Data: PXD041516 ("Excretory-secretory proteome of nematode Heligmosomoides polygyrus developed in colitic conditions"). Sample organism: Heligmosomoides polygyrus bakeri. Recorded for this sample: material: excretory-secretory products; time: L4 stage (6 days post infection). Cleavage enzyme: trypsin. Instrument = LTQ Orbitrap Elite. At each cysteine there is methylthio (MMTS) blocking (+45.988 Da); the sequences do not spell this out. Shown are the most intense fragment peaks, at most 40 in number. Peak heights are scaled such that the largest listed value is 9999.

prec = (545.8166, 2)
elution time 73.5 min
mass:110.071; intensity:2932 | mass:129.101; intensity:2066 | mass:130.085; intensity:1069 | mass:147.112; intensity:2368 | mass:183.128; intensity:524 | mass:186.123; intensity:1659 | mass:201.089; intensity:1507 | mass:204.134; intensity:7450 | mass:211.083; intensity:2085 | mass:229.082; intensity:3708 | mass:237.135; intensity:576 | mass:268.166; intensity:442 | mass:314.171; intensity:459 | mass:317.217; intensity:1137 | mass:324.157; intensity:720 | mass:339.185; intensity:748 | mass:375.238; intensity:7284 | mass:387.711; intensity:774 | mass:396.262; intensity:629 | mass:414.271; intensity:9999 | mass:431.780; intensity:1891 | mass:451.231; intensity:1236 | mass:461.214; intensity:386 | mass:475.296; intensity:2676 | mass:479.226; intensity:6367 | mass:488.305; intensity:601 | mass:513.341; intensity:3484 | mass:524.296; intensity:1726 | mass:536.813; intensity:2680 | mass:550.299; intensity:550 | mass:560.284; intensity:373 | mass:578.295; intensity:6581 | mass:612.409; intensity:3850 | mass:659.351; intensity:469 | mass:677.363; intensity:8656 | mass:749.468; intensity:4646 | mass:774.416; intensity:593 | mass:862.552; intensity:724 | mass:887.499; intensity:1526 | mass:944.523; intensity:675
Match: (+26)-DSLHVVPLGK, 0.45; (+26)-DSLHVVPIGK, 0.45; anything else, 0.10
Mass alone cannot separate the I and L versions.
Observed mass: 1089.619 Da
Peak labels under the best match: 110.071 (imm(H)); 129.101 (y1-H2O+); 130.085 (y1-NH3+); 147.112 (y1+); 186.123 (y2-H2O+); 201.089 (a2+); 204.134 (y2+); 229.082 (b2+); 237.135 (internal HV); 268.166 (internal PLG); 314.171 (a3+); 317.217 (y3+); 324.157 (b3-H2O+); 339.185 (b6++); 375.238 (y7++); 387.711 (b7++); 396.262 (y4-H2O+); 414.271 (y4+); 431.780 (y8++); 451.231 (a4+); 461.214 (b4-H2O+); 475.296 (y9++); 479.226 (b4+); 513.341 (y5+); 536.813 (parent-H2O++); 550.299 (a5+); 560.284 (b5-H2O+); 578.295 (b5+); 612.409 (y6+); 659.351 (b6-H2O+); 677.363 (b6+); 749.468 (y7+); 774.416 (b7+); 862.552 (y8+); 887.499 (b8+); 944.523 (b9+)